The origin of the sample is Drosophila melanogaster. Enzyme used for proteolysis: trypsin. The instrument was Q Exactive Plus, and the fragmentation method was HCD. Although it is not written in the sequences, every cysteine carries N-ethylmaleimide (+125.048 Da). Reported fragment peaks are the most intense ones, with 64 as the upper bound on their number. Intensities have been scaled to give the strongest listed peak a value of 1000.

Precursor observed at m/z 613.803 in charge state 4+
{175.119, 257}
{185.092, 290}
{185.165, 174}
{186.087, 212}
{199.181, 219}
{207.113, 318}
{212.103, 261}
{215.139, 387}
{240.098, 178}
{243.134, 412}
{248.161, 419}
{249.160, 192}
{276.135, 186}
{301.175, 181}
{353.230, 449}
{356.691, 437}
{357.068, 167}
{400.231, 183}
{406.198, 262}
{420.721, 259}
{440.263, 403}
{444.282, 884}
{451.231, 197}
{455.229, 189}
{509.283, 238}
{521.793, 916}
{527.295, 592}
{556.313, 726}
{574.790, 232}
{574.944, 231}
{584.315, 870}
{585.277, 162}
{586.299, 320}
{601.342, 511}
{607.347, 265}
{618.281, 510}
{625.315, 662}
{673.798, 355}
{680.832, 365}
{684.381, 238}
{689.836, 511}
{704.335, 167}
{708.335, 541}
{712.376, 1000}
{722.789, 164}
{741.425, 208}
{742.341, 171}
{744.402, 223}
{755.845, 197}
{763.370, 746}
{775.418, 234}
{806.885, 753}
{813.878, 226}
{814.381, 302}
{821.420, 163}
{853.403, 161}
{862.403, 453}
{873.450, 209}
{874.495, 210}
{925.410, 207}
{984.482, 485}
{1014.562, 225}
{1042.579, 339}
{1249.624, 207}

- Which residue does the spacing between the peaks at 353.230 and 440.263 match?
  Measured gap 87.033 versus residue mass 87.032: a match to serine (S).

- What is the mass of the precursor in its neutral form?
  With 1.00728 as the proton mass, (m/z − 1.00728) × 4 = 2451.183 Da.

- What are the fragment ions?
  y2: 248.161
y4: 444.282
y5: 607.347
y6: 744.402
y7: 873.450
y9^2: 574.790
y10: 1249.624
y10^2: 625.315
y11^2: 689.836
y12^2: 763.370
y13^2: 806.885
b3: 353.230
b4: 440.263
b5: 527.295
b6: 584.315
b7: 712.376
b7^2: 356.691
b8^2: 420.721
y8-17: 984.482
y11-18^2: 680.832
y14-17^2: 862.403
b5-18: 509.283
b9-18^2: 455.229
a7: 684.381
GQ internal: 186.087
FQ internal: 276.135

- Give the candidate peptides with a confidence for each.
  1) RPVSSGQQSFETFQEHYPVTK	high, 99%